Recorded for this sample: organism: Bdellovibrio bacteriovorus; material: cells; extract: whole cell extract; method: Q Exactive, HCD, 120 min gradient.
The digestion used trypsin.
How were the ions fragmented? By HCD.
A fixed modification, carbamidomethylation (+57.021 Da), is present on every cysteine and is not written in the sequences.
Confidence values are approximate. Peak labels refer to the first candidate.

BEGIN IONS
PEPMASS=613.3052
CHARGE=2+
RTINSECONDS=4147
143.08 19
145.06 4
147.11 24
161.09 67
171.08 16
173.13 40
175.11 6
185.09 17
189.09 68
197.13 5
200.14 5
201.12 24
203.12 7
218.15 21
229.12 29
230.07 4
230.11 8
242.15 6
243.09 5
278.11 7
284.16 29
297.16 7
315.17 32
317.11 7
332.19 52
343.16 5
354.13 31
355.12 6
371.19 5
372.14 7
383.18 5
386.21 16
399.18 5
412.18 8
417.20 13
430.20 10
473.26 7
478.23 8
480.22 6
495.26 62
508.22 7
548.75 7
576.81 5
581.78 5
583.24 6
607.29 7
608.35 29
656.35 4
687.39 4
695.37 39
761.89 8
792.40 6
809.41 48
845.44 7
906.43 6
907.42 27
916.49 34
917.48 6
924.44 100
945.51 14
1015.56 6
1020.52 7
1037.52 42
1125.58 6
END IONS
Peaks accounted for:
147.11	y(1) +K
218.15	y(2) +A
332.19	y(3) +N
495.26	y(4) +Y
608.35	y(5) +L
695.37	y(6) +S
809.41	y(7) +N
924.44	y(8) +D
1037.52	y(9) +L
189.09	b(2) +TS
417.20	b(4) +LD
200.14	y(2)-H2O
201.12	y(2)-NH3
315.17	y(3)-NH3
478.23	y(4)-NH3
906.43	y(8)-H2O
907.42	y(8)-NH3
171.08	b(2)-H2O
284.16	b(3)-H2O
399.18	b(4)-H2O
161.09	a(2)
229.12	internal LD
230.07	internal DN
278.11	internal YN
317.11	internal DNS
343.16	internal LDN
Proposed peptide: TSLDNSLYNAK
Chance of being right: 0.99
Modifications: none
Theoretical neutral mass: 1224.5986 Da
Precursor error: -2.3 ppm
Explained intensity: 68%
Protein's organism: Bdellovibrio bacteriovorus
Order taken from the database: T1-S2